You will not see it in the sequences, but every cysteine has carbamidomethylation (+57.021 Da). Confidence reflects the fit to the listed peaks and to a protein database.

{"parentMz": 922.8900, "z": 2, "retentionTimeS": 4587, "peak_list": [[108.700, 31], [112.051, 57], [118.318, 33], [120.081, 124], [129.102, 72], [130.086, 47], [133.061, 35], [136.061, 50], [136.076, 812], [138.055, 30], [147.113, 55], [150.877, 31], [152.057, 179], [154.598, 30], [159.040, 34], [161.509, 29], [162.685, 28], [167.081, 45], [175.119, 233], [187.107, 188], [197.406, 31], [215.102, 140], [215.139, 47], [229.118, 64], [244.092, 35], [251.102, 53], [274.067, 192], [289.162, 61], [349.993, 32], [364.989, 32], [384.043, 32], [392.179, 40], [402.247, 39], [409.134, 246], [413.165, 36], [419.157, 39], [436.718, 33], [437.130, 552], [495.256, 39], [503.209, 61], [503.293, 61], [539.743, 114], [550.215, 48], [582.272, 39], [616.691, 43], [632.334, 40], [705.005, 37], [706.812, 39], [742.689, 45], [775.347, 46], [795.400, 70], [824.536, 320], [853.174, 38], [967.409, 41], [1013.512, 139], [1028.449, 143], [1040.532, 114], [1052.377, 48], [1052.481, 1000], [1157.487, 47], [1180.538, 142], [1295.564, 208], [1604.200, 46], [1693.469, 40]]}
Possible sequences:
1. [Carbamyl]-DDYLDQPCYETINR	99%
Matched intensity: 57%; Bonds covered: 12 of 13; Organism: Homo sapiens; Neutral mass: 1843.765 Da
Peak assignments: [(136.076, "Y immonium"), (159.040, "b1"), (175.119, "y1"), (215.139, "int TI"), (229.118, "int LD"), (244.092, "int DQ"), (274.067, "b2"), (289.162, "y2"), (392.179, "int DYL"), (402.247, "y3"), (409.134, "a3"), (437.130, "b3"), (503.293, "y4"), (550.215, "b4"), (632.334, "y5"), (795.400, "y6"), (1052.481, "y8"), (1180.538, "y9"), (1295.564, "y10")]

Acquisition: Sample species: Homo sapiens. Metastatic castration resistant prostate cancer tissues obtained at rapid autopsy were profiled by phosphoproteomics and integrated with mutational and transcriptomic data to infer activated kinases and signaling networks per patient. Patient pathway profiles were compared with prostate cancer cell lines such as 22Rv1. How were the ions fragmented? By HCD.